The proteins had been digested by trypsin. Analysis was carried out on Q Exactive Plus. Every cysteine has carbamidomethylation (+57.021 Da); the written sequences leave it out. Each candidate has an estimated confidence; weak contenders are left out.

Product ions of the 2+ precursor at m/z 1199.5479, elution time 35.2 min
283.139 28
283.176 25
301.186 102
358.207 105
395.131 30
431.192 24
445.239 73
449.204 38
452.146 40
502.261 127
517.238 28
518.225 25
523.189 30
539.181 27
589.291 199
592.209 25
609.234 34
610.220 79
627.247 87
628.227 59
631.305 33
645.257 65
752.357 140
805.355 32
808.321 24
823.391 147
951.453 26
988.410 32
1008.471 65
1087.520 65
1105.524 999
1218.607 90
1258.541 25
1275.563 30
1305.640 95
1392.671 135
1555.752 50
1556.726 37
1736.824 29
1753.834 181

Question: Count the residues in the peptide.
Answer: It has 27 residues.

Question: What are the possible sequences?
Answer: ASNGGGGGSPTYSSLPGQAYSGSGPGK
Est. probability: 0.99
Alternatives: none in contention

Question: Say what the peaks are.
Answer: 283.139 internal PGQ, 283.176 y3-H2O+, 301.186 y3+, 358.207 y4+, 445.239 y5+, 449.204 internal SPTY, 502.261 y6+, 517.238 internal PGQAY, 589.291 y7+, 627.247 b9-H2O+, 628.227 b9-NH3+, 645.257 b9+, 752.357 y8+, 823.391 y9+, 951.453 y10+, 988.410 b12-H2O+, 1008.471 y11+, 1087.520 y12-H2O+, 1105.524 y12+, 1218.607 y13+, 1275.563 b15-H2O+, 1305.640 y14+, 1392.671 y15+, 1753.834 y18+